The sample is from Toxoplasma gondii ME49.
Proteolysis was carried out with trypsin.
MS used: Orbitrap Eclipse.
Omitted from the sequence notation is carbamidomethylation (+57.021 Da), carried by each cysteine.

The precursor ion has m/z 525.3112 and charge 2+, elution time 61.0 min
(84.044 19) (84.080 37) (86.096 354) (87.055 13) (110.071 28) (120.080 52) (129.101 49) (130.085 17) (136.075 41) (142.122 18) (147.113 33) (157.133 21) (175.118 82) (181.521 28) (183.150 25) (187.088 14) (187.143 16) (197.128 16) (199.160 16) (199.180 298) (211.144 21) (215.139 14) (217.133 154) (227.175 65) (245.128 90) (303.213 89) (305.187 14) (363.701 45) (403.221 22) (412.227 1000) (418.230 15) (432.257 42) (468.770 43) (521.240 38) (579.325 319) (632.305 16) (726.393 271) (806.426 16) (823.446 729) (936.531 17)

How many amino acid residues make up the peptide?
The peptide has 8 residues.

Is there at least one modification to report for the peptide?
Negative.

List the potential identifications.
1. LLPFFEKR, 99%

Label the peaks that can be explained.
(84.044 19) [imm E-H2O] (84.080 37) [imm K-NH3] (86.096 354) [imm L/I] (87.055 13) [n/a] (110.071 28) [n/a] (120.080 52) [imm F] (129.101 49) [n/a] (130.085 17) [n/a] (136.075 41) [n/a] (142.122 18) [n/a] (147.113 33) [n/a] (157.133 21) [n/a] (175.118 82) [y1] (181.521 28) [n/a] (183.150 25) [int LP-CO] (187.088 14) [n/a] (187.143 16) [n/a] (197.128 16) [n/a] (199.160 16) [n/a] (199.180 298) [a2] (211.144 21) [int LP] (215.139 14) [n/a] (217.133 154) [int PF-CO] (227.175 65) [b2] (245.128 90) [int PF] (303.213 89) [y2] (305.187 14) [n/a] (363.701 45) [y5++] (403.221 22) [y6-H2O++] (412.227 1000) [y6++] (418.230 15) [n/a] (432.257 42) [y3] (468.770 43) [y7++] (521.240 38) [int PFFE] (579.325 319) [y4] (632.305 16) [n/a] (726.393 271) [y5] (806.426 16) [y6-NH3] (823.446 729) [y6] (936.531 17) [y7]